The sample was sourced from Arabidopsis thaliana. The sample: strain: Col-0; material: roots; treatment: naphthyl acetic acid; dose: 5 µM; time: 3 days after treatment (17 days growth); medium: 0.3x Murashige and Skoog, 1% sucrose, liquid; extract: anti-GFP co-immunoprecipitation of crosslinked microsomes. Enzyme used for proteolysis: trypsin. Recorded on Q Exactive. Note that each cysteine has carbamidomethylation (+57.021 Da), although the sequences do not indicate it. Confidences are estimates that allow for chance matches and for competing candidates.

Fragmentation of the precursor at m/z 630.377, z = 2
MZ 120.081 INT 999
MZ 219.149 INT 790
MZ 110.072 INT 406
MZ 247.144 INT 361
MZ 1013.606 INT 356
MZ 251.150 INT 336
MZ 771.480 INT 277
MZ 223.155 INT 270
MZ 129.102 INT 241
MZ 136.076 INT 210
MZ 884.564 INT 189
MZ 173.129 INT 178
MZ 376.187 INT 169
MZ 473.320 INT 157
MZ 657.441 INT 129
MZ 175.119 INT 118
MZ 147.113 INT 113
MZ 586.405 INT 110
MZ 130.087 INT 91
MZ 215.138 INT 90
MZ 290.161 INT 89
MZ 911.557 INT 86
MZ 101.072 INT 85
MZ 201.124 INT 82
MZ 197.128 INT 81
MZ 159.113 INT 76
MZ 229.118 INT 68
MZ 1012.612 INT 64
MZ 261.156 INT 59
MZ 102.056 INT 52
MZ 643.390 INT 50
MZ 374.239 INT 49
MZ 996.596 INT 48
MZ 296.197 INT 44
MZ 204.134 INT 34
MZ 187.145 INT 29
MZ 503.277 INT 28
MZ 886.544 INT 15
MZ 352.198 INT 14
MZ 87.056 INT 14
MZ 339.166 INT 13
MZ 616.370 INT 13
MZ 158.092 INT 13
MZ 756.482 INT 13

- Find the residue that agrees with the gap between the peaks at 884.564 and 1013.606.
  Gap 129.042: glutamate (E), residue mass 129.043.

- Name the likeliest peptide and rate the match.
    FVELNAIGLRK 99%

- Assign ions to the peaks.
  87.06	imm(N)
102.06	imm(E)
120.08	imm(F)
129.10	y1-H2O
130.09	y1-NH3
147.11	y1
201.12	internal VE-CO
219.15	a2
229.12	internal VE
247.14	b2
376.19	b3
473.32	y4
586.41	y5
657.44	y6
771.48	y7
884.56	y8
1013.61	y9

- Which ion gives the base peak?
  The signal at m/z 120.081 corresponds to imm(F), namely the immonium ion of phenylalanine.

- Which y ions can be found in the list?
  y1, y4, y5, y6, y7, y8 and y9.

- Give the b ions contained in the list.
  b2 and b3.

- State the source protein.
  SPX domain-containing membrane protein At1g63010 (At1g63010, Q2V4F9), residues 116 to 126; it is shared, with other genes numbering 4.